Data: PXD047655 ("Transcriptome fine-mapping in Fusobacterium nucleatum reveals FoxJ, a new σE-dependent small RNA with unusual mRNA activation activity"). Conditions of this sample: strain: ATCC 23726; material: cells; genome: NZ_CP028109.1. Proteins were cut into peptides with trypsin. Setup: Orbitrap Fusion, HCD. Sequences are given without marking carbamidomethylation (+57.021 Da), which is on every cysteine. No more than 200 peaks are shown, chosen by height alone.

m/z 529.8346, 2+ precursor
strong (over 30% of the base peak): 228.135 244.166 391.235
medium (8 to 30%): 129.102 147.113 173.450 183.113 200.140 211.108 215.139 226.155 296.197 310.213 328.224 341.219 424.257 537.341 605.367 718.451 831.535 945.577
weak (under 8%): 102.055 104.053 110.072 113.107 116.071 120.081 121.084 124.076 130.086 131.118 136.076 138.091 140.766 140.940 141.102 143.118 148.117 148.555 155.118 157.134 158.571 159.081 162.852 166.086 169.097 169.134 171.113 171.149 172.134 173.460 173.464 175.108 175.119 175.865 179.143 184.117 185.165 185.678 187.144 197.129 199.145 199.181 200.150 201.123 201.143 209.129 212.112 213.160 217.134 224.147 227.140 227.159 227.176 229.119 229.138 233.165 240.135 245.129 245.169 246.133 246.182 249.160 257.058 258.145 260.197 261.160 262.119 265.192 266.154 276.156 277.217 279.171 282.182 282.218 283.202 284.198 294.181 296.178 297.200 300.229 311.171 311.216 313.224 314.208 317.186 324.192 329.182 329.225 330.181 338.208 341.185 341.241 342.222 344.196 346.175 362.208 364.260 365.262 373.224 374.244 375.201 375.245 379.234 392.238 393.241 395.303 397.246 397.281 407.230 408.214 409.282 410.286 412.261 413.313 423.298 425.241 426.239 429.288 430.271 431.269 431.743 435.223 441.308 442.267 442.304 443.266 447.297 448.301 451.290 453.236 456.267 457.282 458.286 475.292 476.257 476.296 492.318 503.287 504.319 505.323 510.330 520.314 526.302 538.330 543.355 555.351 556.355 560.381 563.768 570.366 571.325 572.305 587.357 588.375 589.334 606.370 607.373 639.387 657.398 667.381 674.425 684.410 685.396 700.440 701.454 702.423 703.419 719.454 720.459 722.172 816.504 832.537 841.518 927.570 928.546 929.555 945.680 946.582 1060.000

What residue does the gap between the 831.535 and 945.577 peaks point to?
Gap: 114.042 | Match: asparagine (N) | Residue mass: 114.043

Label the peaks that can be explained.
y2 = 244.17, b2 = 228.14, y3 = 391.24, internal ILT-H2O = 310.21, y6 = 718.45, a2 = 200.14, y5 = 605.37, b2-NH3 = 211.11, y2-H2O = 226.16, internal ILT = 328.22, y7 = 831.54, internal LT = 215.14, y1 = 147.11, b3 = 341.22, y8 = 945.58, y1-H2O = 129.10, b5-H2O = 537.34, y6 isotope = 719.45, internal LTLF = 475.29, y2 isotope = 245.17, internal TLF = 362.21, internal NILT = 442.27, F immonium = 120.08, y4 = 504.32, internal LT-CO = 187.14, b2 isotope = 229.14, internal IL-CO = 199.18, y5 isotope = 606.37, internal IL = 227.18, y1-NH3 = 130.09, y7 isotope = 832.54, internal LT-H2O = 197.13, y3 isotope = 392.24, internal FP = 245.13, internal LF = 261.16, b3-NH3 = 324.19, internal LF-CO = 233.17, internal ILT-H2O isotope = 311.22, internal FP-CO = 217.13, internal ILT isotope = 329.23, y8 isotope = 946.58, internal ILTL = 441.31, y3-H2O = 373.22, y6-H2O = 700.44, y8-NH3 = 928.55, a2 isotope = 201.14, b5-NH3 = 538.33, a3 = 313.22, y6 2nd isotope = 720.46, y4 isotope = 505.32, b5 = 555.35, y2-NH3 = 227.14, b3 isotope = 342.22, internal LTLF isotope = 476.30, y2-H2O isotope = 227.16, internal TLF-H2O = 344.20, y5-H2O = 587.36, y5 2nd isotope = 607.37, b2-NH3 isotope = 212.11, y5-H2O++ = 294.18, y8-H2O = 927.57, y8-NH3 isotope = 929.56, b5 isotope = 556.36, F immonium isotope = 121.08, y1 isotope = 148.12, y3 2nd isotope = 393.24, internal FP isotope = 246.13

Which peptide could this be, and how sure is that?
INILTLFPK (prob. 99%)

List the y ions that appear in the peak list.
y1, y2, y3, y4, y5, y6, y7 and y8.

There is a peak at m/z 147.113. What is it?
The peak at m/z 147.113 belongs to y1, i.e. the last residue (K), charge 1+.